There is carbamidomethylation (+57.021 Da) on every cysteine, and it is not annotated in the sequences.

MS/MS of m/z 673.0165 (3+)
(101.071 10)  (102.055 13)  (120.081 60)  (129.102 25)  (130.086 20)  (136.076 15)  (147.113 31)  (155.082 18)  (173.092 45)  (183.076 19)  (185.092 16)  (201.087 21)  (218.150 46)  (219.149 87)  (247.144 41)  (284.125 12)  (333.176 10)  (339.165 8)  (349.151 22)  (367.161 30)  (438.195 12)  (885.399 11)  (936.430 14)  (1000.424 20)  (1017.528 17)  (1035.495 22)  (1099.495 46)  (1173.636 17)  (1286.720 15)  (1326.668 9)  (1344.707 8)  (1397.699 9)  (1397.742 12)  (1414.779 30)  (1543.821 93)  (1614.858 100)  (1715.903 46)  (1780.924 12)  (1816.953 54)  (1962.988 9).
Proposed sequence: EATTAEQLRPLFQQADAK - 99%
Modifications: none | Precursor error: +0.0 ppm | Intensity explained: 63% | Backbone bonds with an ion: 11 of 17 | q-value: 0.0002 | Protein match: Betaine--homocysteine S-methyltransferase 1 (bhmt, Q32LQ4) | Position in protein: 382-399 | Species: Danio rerio | Precursor neutral mass: 2016.028 Da | Order not fixed by the main ion series: E1-A2, P10-A15
Peak identities: 101.071 imm. Q, 102.055 a1, 120.081 imm. F, 129.102 y1-H2O, 130.086 y1-NH3, 147.113 y1, 173.092 a2, 183.076 b2-H2O, 201.087 b2, 218.150 y2, 284.125 b3-H2O, 333.176 y3, 1017.528 y9, 1173.636 y10, 1286.720 y11, 1397.742 y12-NH3, 1414.779 y12, 1543.821 y13, 1614.858 y14, 1715.903 y15, 1816.953 y16

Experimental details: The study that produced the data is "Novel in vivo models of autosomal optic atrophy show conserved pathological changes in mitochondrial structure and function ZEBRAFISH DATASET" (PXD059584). Organism(s): Danio rerio. Peptides were generated by digestion with trypsin. Spectra were acquired on Q Exactive. These are deconvoluted peaks, so an ion of higher charge, the precursor included, can appear at its 1+ m/z.